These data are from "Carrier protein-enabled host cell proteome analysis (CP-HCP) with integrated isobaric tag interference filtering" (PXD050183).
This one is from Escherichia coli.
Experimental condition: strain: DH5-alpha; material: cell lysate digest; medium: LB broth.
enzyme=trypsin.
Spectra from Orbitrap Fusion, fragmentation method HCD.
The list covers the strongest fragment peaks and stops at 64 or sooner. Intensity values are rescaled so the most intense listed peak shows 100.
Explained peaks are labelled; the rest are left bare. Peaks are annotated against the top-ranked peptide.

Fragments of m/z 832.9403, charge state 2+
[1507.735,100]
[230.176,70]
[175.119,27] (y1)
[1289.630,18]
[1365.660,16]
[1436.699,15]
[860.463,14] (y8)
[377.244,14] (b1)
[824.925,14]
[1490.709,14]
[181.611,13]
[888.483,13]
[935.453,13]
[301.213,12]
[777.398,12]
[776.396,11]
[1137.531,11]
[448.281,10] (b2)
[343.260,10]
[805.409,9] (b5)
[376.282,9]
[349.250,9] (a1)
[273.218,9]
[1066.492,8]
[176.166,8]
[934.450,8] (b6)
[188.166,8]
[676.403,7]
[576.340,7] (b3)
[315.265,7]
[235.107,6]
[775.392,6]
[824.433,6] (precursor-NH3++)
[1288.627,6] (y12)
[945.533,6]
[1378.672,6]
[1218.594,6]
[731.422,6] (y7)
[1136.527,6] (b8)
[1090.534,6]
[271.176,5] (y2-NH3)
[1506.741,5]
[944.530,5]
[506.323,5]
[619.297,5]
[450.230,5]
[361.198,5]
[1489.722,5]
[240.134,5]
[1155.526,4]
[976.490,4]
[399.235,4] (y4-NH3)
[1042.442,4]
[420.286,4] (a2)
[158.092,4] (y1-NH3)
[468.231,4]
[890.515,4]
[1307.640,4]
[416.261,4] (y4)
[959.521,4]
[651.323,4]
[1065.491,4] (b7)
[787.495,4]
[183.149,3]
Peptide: (tmt)-FAQNDEMALGALR (confidence 99%)
PTMs: a TMT 6/10/11-plex tag on the N-terminus; Elemental formula: C69[13C]4H118N19[15N]O22S; Monoisotopic mass: 1663.8555 Da; Intensity explained: 23%; Cleavages seen: 9 of 12; Organism: Escherichia coli; Residues the ladder does not order: N4-D5, G10-L12